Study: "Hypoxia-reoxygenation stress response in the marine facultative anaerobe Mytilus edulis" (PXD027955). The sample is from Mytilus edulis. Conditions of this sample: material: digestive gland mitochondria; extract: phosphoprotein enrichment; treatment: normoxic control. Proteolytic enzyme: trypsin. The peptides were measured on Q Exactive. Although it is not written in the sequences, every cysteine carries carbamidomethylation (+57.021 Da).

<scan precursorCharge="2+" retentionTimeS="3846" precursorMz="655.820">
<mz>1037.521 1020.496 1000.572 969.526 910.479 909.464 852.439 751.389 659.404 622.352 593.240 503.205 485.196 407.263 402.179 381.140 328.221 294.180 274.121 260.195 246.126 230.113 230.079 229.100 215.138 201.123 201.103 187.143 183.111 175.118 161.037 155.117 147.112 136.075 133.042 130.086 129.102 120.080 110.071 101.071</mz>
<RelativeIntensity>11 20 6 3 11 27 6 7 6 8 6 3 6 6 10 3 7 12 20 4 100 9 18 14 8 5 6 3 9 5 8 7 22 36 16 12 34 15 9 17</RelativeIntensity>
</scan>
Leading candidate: CLQGTESQIFK, high
Mods: only the fixed ones | Calculated mass: 1309.6336 Da | Matched intensity: 64% | Cleavages seen: 8 of 10 | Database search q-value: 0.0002 | Organism: Mytilus edulis | Order not fixed by the main ion series: C1-L2, S7-Q8
Assigned peaks: 246.126 -> a2; 129.102 -> y1-H2O; 909.464 -> y8; 147.112 -> y1; 1020.496 -> y9-NH3; 274.121 -> b2; 101.071 -> imm Q; 133.042 -> a1; 120.080 -> imm F; 130.086 -> y1-NH3; 294.180 -> y2; 1037.521 -> y9; 402.179 -> b3; 622.352 -> y5; 751.389 -> y6; 852.439 -> y7; 407.263 -> y3